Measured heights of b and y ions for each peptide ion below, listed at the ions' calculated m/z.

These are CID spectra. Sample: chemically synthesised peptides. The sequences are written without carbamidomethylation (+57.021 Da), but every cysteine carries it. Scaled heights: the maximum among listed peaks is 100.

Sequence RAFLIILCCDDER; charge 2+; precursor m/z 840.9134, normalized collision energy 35
304.162 = 49 (y2)
357.737 = 9 (b6++)
375.214 = 7 (b3)
414.279 = 3 (b7++)
419.188 = 18 (y3)
427.642 = 4 (y6++)
484.184 = 10 (y7++)
488.298 = 12 (b4)
494.294 = 4 (b8++)
534.215 = 4 (y4)
540.726 = 5 (y8++)
574.309 = 1 (b9++)
597.268 = 10 (y9++)
601.382 = 15 (b5)
631.823 = 3 (b10++)
689.336 = 11 (b11++)
694.246 = 23 (y5)
714.466 = 19 (b6)
727.344 = 24 (y11++)
753.858 = 14 (b12++)
762.863 = 20 (y12++)
827.550 = 7 (b7)
854.277 = 2 (y6)
967.361 = 7 (y7)
987.581 = 8 (b8)
1080.445 = 10 (y8)
1147.611 = 4 (b9)
1193.529 = 7 (y9)
1262.638 = 37 (b10)
1306.613 = 4 (y10)
1377.665 = 100 (b11)
1453.681 = 2 (y11)
1506.708 = 13 (b12)
1524.719 = 7 (y12)

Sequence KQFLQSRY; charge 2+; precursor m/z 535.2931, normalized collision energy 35
182.081 = 8 (y1)
257.161 = 7 (b2)
338.182 = 4 (y2)
404.229 = 6 (b3)
425.214 = 26 (y3)
444.756 = 26 (b7++)
471.246 = 6 (y7++)
517.313 = 36 (b4)
553.273 = 24 (y4)
645.372 = 3 (b5)
666.357 = 29 (y5)
813.425 = 100 (y6)
888.505 = 8 (b7)
941.484 = 88 (y7)

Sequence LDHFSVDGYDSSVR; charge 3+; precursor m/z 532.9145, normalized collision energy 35
175.119 = 3 (y1)
229.118 = 2 (b2)
274.187 = 5 (y2)
282.143 = 7 (y5++)
350.177 = 2 (b6++)
361.219 = 15 (y3)
363.674 = 8 (y6++)
366.177 = 1 (b3)
392.185 = 9 (y7++)
407.690 = 11 (b7++)
436.201 = 8 (b8++)
448.251 = 51 (y4)
449.699 = 19 (y8++)
499.233 = 11 (y9++)
513.246 = 5 (b4)
517.733 = 35 (b9++)
563.278 = 100 (y5)
575.246 = 58 (b10++)
600.278 = 6 (b5)
616.283 = 2 (y11++)
618.762 = 12 (b11++)
662.278 = 2 (b12++)
684.813 = 19 (y12++)
699.346 = 15 (b6)
711.812 = 2 (b13++)
726.342 = 9 (y6)
742.326 = 10 (y13++)
783.363 = 8 (y7)
814.373 = 13 (b7)
871.394 = 11 (b8)
898.390 = 4 (y8)
1034.458 = 4 (b9)

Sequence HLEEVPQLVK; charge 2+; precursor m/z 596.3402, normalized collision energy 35
246.181 = 4 (y2)
251.150 = 41 (b2)
359.265 = 3 (y3)
380.193 = 4 (b3)
417.211 = 5 (b7++)
473.753 = 10 (b8++)
509.235 = 9 (b4)
523.287 = 2 (b9++)
527.811 = 1 (y9++)
584.377 = 27 (y5)
608.304 = 20 (b5)
683.445 = 13 (y6)
812.488 = 21 (y7)
833.415 = 17 (b7)
941.530 = 100 (y8)
946.499 = 16 (b8)
1045.568 = 15 (b9)
1054.614 = 23 (y9)

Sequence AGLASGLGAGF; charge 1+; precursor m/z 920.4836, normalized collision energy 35
351.166 = 4 (y4)
457.241 = 9 (b6)
464.250 = 7 (y5)
521.272 = 28 (y6)
570.325 = 41 (b7)
608.304 = 43 (y7)
627.346 = 30 (b8)
679.341 = 20 (y8)
698.383 = 100 (b9)
755.405 = 85 (b10)
792.425 = 17 (y9)
849.446 = 4 (y10)

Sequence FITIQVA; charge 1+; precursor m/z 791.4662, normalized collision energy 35
261.160 = 1 (b2)
317.182 = 7 (y3)
362.207 = 5 (b3)
430.266 = 3 (y4)
475.292 = 6 (b4)
531.314 = 7 (y5)
603.350 = 25 (b5)
644.398 = 2 (y6)
702.419 = 100 (b6)

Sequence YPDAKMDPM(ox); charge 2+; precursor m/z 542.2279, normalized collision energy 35
166.053 = 6 (y1)
261.123 = 9 (b2)
263.106 = 76 (y2)
376.150 = 5 (b3)
378.133 = 4 (y3)
412.170 = 2 (y7++)
447.187 = 4 (b4)
459.705 = 4 (b8++)
460.696 = 100 (y8++)
575.282 = 4 (b5)
637.268 = 7 (y5)
706.323 = 3 (b6)
708.305 = 9 (y6)
821.350 = 86 (b7)
823.332 = 37 (y7)
918.403 = 6 (b8)
920.385 = 9 (y8)

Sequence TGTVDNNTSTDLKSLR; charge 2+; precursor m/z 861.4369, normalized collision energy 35
260.124 = 2 (b3)
288.203 = 4 (y2)
359.193 = 2 (b4)
375.235 = 37 (y3)
460.264 = 1 (y8++)
474.219 = 10 (b5)
503.330 = 22 (y4)
510.788 = 2 (y9++)
567.809 = 2 (y10++)
588.262 = 2 (b6)
616.414 = 100 (y5)
624.831 = 31 (y11++)
674.323 = 3 (b13++)
682.344 = 30 (y12++)
702.305 = 5 (b7)
731.441 = 45 (y6)
774.381 = 4 (b15++)
782.402 = 26 (y14++)
803.353 = 7 (b8)
810.913 = 10 (y15++)
832.489 = 28 (y7)
890.385 = 2 (b9)
919.521 = 49 (y8)
1020.568 = 43 (y9)
1106.460 = 35 (b11)
1134.611 = 31 (y10)
1219.544 = 6 (b12)
1248.654 = 56 (y11)
1347.639 = 15 (b13)
1363.681 = 37 (y12)
1434.671 = 3 (b14)
1462.750 = 4 (y13)
1547.755 = 7 (b15)

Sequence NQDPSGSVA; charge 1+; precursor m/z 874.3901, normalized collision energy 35
517.262 = 36 (y6)
542.221 = 2 (b5)
599.242 = 5 (b6)
632.289 = 17 (y7)
686.274 = 27 (b7)
760.347 = 3 (y8)
785.342 = 100 (b8)

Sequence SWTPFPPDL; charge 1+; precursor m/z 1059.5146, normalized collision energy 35
344.182 = 4 (y3)
441.234 = 100 (y4)
588.303 = 3 (y5)
619.287 = 1 (b5)
685.356 = 68 (y6)
716.340 = 3 (b6)
786.403 = 39 (y7)
928.420 = 5 (b8)